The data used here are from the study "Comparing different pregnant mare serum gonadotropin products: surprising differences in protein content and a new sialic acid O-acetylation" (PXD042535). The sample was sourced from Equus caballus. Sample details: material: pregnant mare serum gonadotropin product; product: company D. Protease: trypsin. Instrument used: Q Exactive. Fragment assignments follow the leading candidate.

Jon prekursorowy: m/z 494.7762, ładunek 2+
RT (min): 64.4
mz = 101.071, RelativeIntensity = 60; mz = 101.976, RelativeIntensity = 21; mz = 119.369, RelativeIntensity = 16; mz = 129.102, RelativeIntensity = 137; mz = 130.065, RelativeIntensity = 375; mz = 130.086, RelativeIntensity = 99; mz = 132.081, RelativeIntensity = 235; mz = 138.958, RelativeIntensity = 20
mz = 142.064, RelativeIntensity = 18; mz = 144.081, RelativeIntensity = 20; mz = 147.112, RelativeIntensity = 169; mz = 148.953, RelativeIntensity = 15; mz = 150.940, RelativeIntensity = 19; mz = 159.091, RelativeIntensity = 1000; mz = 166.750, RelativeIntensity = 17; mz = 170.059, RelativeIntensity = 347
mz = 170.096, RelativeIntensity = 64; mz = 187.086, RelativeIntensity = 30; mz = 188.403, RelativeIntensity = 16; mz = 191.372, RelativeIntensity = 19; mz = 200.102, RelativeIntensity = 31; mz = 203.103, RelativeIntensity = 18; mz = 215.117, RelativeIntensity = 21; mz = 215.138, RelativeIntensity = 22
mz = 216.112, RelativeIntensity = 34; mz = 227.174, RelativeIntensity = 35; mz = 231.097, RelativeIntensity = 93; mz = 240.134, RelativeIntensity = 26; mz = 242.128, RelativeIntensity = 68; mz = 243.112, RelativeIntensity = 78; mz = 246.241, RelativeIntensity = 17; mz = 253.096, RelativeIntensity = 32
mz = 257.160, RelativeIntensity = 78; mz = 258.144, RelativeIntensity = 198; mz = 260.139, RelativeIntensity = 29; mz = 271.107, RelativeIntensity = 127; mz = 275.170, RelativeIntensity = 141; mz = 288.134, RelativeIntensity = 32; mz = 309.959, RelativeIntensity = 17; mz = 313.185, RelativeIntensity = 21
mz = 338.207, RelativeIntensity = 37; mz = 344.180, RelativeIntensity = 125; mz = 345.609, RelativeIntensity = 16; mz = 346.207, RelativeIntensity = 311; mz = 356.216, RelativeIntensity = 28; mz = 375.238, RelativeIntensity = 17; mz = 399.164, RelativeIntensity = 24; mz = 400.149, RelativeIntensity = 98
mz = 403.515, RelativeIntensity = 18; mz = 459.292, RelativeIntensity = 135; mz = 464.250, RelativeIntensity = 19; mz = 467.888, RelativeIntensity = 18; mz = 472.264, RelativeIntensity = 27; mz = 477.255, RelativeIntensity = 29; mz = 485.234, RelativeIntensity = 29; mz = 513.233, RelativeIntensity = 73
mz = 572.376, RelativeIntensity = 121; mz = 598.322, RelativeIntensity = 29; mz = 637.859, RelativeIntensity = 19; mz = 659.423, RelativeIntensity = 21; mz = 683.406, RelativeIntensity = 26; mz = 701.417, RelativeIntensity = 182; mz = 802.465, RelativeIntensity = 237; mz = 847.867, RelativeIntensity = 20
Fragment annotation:
* 147.112 = y(1) +K
* 275.170 = y(2) +Q
* 346.207 = y(3) +A
* 459.292 = y(4) +L
* 572.376 = y(5) +L
* 701.417 = y(6) +E
* 802.465 = y(7) +T
* 288.134 = b(2) +WT
* 129.102 = y(1)-18
* 130.086 = y(1)-17
* 257.160 = y(2)-18
* 258.144 = y(2)-17
* 683.406 = y(6)-18
* 399.164 = b(3)-18
* 260.139 = a(2)
* 200.102 = int. AQ
* 203.103 = int. TE-28
* 227.174 = int. LL
* 231.097 = int. TE
* 313.185 = int. LAQ
* 338.207 = int. ELL-18
* 344.180 = int. TEL
* 356.216 = int. ELL
* 101.071 = immonium Q
* 159.091 = immonium W
Best match: WTELLAQK (confidence 99%)
Modifications: none
Elemental formula: C46H73N11O13
Theoretical neutral mass: 987.5389 Da
Precursor error: -1.1 ppm
Bond coverage: 7 of 7
Protein's organism: Equus caballus
Measured neutral mass: 987.538 Da
Termini: one end was not made by the enzyme